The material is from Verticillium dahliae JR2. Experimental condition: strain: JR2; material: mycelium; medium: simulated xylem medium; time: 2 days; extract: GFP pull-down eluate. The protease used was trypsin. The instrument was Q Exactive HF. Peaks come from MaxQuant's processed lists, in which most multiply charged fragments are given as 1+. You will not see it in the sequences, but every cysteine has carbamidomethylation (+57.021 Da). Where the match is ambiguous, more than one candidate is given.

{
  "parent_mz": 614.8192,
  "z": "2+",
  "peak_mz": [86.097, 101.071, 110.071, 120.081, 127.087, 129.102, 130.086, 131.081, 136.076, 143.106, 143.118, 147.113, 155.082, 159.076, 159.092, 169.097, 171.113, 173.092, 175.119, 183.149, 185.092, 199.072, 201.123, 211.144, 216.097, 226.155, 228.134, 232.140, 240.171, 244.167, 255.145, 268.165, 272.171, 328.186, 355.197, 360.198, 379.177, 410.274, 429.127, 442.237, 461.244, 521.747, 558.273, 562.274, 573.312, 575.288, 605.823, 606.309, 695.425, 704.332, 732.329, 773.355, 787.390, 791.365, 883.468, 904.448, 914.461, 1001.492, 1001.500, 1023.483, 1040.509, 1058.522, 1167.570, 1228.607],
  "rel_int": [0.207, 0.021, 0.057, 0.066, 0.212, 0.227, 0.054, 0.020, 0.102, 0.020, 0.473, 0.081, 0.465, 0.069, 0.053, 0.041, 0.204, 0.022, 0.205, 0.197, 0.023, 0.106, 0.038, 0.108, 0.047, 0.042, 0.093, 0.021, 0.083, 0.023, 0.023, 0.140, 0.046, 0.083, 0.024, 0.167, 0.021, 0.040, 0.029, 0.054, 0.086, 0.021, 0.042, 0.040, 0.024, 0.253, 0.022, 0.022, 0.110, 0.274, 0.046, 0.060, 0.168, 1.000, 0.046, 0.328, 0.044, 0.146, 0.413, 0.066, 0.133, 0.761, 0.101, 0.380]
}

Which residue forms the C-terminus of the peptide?
Arginine, written R.

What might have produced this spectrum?
AVGPLSENTGQR
ID confidence: very high
Competing matches: nothing close

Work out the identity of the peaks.
imm(L/I) at 86.097 | imm(Q) at 101.071 | int(GP-CO) at 127.087 | int(TG-CO) at 131.081 | a2 at 143.118 | int(GP) at 155.082 | int(TG) at 159.076 | b2 at 171.113 | y1 at 175.119 | int(PL-CO) at 183.149 | int(LS) at 201.123 | int(PL) at 211.144 | int(NT) at 216.097 | b3 at 228.134 | int(GPL) at 268.165 | int(GPLS) at 355.197 | y3 at 360.198 | y4 at 461.244 | y5 at 575.288 | parent-NH3 2+ at 606.309 | y6 at 704.332 | y7-H2O at 773.355 | y7 at 791.365 | y8 at 904.448 | y9 at 1001.500 | y10-H2O at 1040.509 | y10 at 1058.522

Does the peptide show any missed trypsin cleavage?
No missed cleavages.

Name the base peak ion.
The ion y7 accounts for m/z 791.365: the last 7 residues (SENTGQR), charge 1+.